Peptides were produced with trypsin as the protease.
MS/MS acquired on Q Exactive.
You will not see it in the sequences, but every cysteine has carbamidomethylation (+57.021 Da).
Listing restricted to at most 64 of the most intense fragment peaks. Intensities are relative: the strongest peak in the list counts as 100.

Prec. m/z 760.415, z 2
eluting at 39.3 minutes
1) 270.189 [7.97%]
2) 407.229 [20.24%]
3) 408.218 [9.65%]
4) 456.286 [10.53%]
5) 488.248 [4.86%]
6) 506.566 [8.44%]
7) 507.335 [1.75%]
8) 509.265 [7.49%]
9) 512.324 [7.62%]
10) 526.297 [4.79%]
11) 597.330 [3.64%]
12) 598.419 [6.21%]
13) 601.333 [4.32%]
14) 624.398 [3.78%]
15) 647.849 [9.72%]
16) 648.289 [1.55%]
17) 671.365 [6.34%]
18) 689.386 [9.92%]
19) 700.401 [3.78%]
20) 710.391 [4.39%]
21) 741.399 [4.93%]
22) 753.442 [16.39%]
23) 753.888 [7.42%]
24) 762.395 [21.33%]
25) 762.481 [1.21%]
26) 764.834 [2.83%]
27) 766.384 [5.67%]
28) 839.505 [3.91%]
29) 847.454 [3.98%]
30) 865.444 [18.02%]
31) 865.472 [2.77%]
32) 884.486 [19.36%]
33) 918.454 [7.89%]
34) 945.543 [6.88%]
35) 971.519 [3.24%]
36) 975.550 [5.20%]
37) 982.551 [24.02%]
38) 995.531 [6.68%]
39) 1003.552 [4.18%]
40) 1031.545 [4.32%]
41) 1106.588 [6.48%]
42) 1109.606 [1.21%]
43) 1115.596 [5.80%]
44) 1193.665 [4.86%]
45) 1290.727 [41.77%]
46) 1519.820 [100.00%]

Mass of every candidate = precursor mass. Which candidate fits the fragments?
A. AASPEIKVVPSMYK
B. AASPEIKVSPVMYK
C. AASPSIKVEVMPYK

C, sequence AASPSIKVEVMPYK. The b and y ion matches total 4 for A, 4 for B and 8 for C.

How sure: 99%
Peak assignments:
y3	407.229
y6	766.384
y7	865.444
y10	1193.665
y10^2	597.330
y11	1290.727
y12^2	689.386
b10	982.551
y7-18	847.454
y8-18	975.550
b6-18	509.265
b9-18	865.472
precursor	1519.820
int(KVEV)	456.286